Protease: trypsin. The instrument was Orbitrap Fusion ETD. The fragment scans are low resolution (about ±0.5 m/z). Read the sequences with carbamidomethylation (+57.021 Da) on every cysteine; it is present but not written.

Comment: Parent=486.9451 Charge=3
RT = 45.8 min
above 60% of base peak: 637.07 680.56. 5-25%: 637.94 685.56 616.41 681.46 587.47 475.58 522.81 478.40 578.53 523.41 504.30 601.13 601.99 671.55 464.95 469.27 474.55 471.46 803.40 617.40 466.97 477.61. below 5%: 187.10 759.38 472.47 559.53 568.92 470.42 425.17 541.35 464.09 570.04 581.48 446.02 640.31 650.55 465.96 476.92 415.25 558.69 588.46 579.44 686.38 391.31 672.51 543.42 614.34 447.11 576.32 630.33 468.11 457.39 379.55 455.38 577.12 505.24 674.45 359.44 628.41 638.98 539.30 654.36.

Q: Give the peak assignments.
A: y3+ +FPK (391.31), y4+ +I (504.30), y9++ (522.81), y10++ +E (587.47), y11++ +V (637.07), y12++ +S (680.56), b2+ +VS (187.10), b4+ +VE (415.25), b9++ (478.40), y10-H2O++ (578.53), y4+ isotope (505.24)

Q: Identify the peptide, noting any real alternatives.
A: VSVEPDKSLIFPK
Confidence: almost certain
Alternative assignments: n/a

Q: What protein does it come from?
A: Oncostatin-M-specific receptor subunit beta (Osmr, O70458), residues 141 to 153.

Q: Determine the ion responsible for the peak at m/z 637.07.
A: Ion y11++ is the peak at m/z 637.07: the last 11 residues (VEPDKSLIFPK), charge 2+.

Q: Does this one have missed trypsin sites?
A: 1 missed, following K7.